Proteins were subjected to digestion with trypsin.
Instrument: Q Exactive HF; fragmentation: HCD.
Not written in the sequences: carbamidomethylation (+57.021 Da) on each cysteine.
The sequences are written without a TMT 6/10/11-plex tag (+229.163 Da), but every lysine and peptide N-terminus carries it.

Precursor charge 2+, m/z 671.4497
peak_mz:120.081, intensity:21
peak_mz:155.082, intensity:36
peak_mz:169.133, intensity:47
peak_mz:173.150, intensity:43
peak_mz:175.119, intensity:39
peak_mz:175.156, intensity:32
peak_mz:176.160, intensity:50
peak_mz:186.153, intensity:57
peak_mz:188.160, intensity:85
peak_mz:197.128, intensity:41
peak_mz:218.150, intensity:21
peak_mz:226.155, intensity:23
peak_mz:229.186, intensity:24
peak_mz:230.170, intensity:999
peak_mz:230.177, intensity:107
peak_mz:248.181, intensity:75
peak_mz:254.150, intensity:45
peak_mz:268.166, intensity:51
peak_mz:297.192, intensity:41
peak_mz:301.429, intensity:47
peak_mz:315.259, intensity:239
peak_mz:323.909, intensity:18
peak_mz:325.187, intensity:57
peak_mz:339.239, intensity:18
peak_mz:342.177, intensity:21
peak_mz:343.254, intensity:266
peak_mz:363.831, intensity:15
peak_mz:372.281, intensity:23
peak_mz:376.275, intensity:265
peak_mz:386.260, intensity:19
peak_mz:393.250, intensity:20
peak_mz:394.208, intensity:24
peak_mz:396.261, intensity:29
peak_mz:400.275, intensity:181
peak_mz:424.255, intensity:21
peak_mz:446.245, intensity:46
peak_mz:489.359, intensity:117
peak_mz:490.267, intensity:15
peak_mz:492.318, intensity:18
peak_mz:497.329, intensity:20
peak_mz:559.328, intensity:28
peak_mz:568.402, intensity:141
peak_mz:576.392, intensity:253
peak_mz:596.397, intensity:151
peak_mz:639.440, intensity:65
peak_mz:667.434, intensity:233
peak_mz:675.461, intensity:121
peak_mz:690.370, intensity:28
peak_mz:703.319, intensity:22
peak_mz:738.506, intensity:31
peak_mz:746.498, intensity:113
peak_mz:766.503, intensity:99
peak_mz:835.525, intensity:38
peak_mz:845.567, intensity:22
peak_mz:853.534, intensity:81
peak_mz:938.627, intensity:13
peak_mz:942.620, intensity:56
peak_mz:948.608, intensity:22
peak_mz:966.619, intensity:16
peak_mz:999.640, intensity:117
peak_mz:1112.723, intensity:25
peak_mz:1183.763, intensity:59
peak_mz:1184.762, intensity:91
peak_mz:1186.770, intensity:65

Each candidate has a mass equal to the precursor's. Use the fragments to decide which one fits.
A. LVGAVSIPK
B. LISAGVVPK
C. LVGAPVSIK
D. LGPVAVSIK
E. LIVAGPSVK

Answer: D
For the b and y ions, the match counts are 4 for A, 4 for B, 10 for C, 16 for D and 4 for E.

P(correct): 0.99
Assignments: [(376.275, "y(1)"), (489.359, "y(2)"), (576.392, "y(3)"), (675.461, "y(4)"), (746.498, "y(5)"), (845.567, "y(6)"), (942.620, "y(7)"), (999.640, "y(8)"), (343.254, "b(1)"), (400.275, "b(2)"), (497.329, "b(3)"), (596.397, "b(4)"), (667.434, "b(5)"), (766.503, "b(6)"), (853.534, "b(7)"), (966.619, "b(8)"), (835.525, "b(7)-H2O"), (948.608, "b(8)-H2O"), (315.259, "a(1)"), (372.281, "a(2)"), (568.402, "a(4)"), (639.440, "a(5)"), (738.506, "a(6)"), (938.627, "a(8)"), (155.082, "GP internal"), (169.133, "PV-CO internal"), (197.128, "PV internal"), (254.150, "GPV internal"), (268.166, "PVA internal"), (325.187, "GPVA internal"), (230.170, "intact tag")]